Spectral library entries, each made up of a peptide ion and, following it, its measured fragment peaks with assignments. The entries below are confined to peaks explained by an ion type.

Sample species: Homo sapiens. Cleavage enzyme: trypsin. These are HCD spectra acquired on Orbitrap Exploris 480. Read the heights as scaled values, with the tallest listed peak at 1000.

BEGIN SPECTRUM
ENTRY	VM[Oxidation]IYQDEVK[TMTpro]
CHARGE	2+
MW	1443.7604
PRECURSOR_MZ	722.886
m/z intensidade atribuição
136.075 146 imm(Y)
183.112 104 b2-CH4SO
233.132 70 int M[Oxidation]I-CO
244.092 32 int QD
247.111 1000 b2
249.159 90 int IY-CO
261.126 67 int M[Oxidation]I
277.155 29 int IY
292.129 80 int YQ
296.196 72 b3-CH4SO
305.214 97 cleaved tag
332.198 35 a3
360.195 337 b3
407.156 45 int YQD
424.189 50 int M[Oxidation]IY
451.319 705 y1
550.387 291 y2
661.419 70 y3-H2O
679.430 203 y3
794.456 403 y4
904.503 53 y5-H2O
905.490 157 y5-NH3
922.516 220 y5
1085.580 215 y6
1198.664 89 y7
END SPECTRUM
Estimated confidence: 0.99

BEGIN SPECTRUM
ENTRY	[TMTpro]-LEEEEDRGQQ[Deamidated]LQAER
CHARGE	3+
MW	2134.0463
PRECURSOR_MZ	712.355
m/z intensidade atribuição
112.087 110 imm(R-NH3)
158.092 137 y1-NH3
175.119 1000 y1
287.134 69 y2-NH3
304.161 69 y2
305.214 98 cleaved tag
375.198 148 y3
418.298 134 b1
503.256 111 y4
543.785 579 y9++
547.340 155 b2
601.298 321 y10++
616.340 314 y5
665.820 165 y11++
676.383 199 b3
695.841 78 b9++
706.684 84 parent-NH3+++
730.341 234 y12++
745.383 138 y6
760.362 337 b10++
794.862 206 y13++
805.424 166 b4
816.904 126 b11++
817.406 162 b11++ isotope
859.383 116 y14++
873.443 87 y7
880.932 210 b12++
916.449 91 b13++
930.462 433 y8
934.467 142 b5
1049.493 155 b6
1069.536 81 y9-NH3
1086.564 83 y9
1184.566 67 y10-NH3
END SPECTRUM
Estimated confidence: 0.99

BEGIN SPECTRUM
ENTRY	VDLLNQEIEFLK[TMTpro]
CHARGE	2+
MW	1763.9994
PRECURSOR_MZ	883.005
m/z intensidade atribuição
120.081 313 imm(F)
187.107 46 a2
199.180 95 int LL-CO
201.123 71 int DL-CO
215.102 194 b2
215.139 58 int EI-CO
227.175 50 int LL
228.134 70 int LN
229.117 102 int DL
243.108 184 int NQ
243.134 41 int EI
258.108 65 int QE
305.213 188 cleaved tag
328.186 371 b3
341.218 44 int LLN
342.201 59 int DLL
356.192 45 int LNQ
372.151 156 int NQE
451.319 1000 y1
485.234 96 int LNQE
555.313 46 b5
564.403 486 y2
683.372 68 b6
711.471 403 y3
822.503 103 y4-H2O
840.513 462 y4
953.597 273 y5
1082.639 143 y6
1083.644 154 y6 isotope
1210.693 53 y7
1211.703 55 y7 isotope
1324.738 61 y8
1325.746 69 y8 isotope
END SPECTRUM
Estimated confidence: 0.99

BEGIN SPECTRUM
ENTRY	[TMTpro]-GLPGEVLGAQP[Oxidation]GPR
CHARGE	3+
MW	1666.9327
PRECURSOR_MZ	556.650
m/z intensidade atribuição
155.081 73 int PG
171.076 11 int P[Oxidation]G
171.112 38 int LG
175.118 31 y1
185.164 45 int VL-CO
200.102 21 int AQ
213.159 16 int VL
221.623 16 y4++
242.149 16 int LGA
255.144 58 y2-NH3
257.123 13 int GAQ
272.171 31 y2
284.123 182 int PGE
305.214 19 cleaved tag
312.166 30 y3-NH3
329.192 31 y3
362.235 135 b1
370.207 14 int LGAQ
383.191 19 int PGEV
425.213 238 y4-NH3
442.239 319 y4
447.324 113 a2
475.318 662 b2
553.270 35 y5-NH3
570.297 68 y5
629.392 226 b4
641.334 141 y6
681.329 31 y7-NH3
698.356 1000 y7
730.440 114 a5
758.434 961 b5
794.414 15 y8-NH3
811.439 467 y8
829.507 45 a6
857.502 253 b6
910.507 81 y9
1096.572 24 y11
END SPECTRUM
Estimated confidence: 0.90